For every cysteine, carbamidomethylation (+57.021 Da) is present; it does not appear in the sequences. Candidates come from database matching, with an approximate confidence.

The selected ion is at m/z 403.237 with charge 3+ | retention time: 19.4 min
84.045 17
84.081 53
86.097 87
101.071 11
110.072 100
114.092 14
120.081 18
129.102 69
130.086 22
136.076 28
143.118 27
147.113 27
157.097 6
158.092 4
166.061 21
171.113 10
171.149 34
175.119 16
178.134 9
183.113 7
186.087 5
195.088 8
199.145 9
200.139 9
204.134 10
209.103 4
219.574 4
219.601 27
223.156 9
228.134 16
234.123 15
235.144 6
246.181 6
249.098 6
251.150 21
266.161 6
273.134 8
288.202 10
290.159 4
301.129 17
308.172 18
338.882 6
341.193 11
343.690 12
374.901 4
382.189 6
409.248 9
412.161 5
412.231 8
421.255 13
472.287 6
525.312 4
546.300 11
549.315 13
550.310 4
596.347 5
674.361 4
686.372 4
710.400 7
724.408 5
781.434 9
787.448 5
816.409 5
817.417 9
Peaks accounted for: 147.11 (y1) | 246.18 (y2) | 409.25 (y3) | 546.30 (y4) | 674.36 (y5) | 787.45 (y6) | 251.15 (b2) | 308.17 (b3) | 421.26 (b4) | 129.10 (y1-H2O) | 130.09 (y1-NH3) | 290.16 (b3-H2O) | 223.16 (a2) | 84.05 (imm Q-NH3) | 84.08 (imm K-NH3) | 86.10 (imm L/I) | 101.07 (imm Q) | 110.07 (imm H) | 136.08 (imm Y)
Suggested sequence: LHGLLQHYVK (99%)
Molecular formula: C57H90N16O13
Intensity explained: 53%
Cleavages seen: 8 of 9
Source protein: RNA helicase (PF3D7_0209800, Q9TY94)
Species: Plasmodium falciparum
Stretches of unproven order: L1-H2

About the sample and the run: The biological source of the sample is Plasmodium falciparum 3D7. Enzyme used for proteolysis: trypsin. Mass spectrometer: Q Exactive HF. Fragmentation method: HCD.